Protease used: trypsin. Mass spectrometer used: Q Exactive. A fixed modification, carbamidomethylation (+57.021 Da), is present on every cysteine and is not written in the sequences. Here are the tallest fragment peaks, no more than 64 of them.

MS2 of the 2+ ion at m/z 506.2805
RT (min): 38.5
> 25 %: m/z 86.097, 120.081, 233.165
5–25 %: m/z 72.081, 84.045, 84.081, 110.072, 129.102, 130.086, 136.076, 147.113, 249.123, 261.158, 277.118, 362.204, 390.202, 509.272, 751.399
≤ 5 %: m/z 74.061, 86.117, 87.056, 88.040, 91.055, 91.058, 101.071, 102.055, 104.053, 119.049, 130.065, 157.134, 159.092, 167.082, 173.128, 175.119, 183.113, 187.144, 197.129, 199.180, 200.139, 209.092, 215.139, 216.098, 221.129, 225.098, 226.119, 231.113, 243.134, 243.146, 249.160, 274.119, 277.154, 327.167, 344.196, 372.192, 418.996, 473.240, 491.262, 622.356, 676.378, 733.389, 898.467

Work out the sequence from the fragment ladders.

The precursor has m/z 506.2805 and charge 2+, which gives a neutral mass of 1010.546 Da.

The y ladder begins at 19.018 (water plus a proton) and is read from the C-terminus:
y1 147.113: +128.095 = K
y3 362.204: +215.091 = a gap that fits N + T, or Q + S (order open)
y4 509.272: +147.068 = F
y5 622.356: +113.084 = L/I
y7 898.467: +276.111 = a gap that fits E + F (order open)
Taking the last y ion from MH+ leaves 113.09 = L/I

For the b series, read from the N-terminus and start from a proton (1.007):
b2 261.158: +260.151 = a gap that fits F + L/I (order open)
b3 390.202: +129.044 = E
b(n) 751.399: +361.197 = an unassigned stretch
From the final b ion to the whole peptide (MH+ minus water): 242.14 = a gap that fits E + L/I, or K + N (order open)

From b 261.158, y 898.467 and the neutral mass: 147.06 = F
From b 751.399, y 362.204 and the neutral mass: 101.04 = T
From b 751.399, y 147.113 and the neutral mass: 114.05 = N

The match is the peptide LFELFTNK. Its calculated mass is 1010.544 Da. Caveat: nothing in these steps tells L from I.

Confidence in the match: 0.99
Fragment assignments: 74.061 immonium T, 84.045 immonium E-H2O, 84.081 immonium K-NH3, 86.097 immonium L/I, 87.056 immonium N, 102.055 immonium E, 120.081 immonium F, 129.102 y1-H2O, 130.086 y1-NH3, 147.113 y1, 215.139 internal EL-CO, 216.098 internal TN, 221.129 internal FT-CO, 231.113 internal FT-H2O, 233.165 a2, 243.134 internal EL, 243.146 y2-H2O, 249.123 internal FT, 261.158 b2, 277.118 internal FE, 344.196 y3-H2O, 362.204 y3, 372.192 b3-H2O, 390.202 b3, 491.262 y4-H2O, 509.272 y4, 622.356 y5, 733.389 b6-H2O, 751.399 b6, 898.467 y7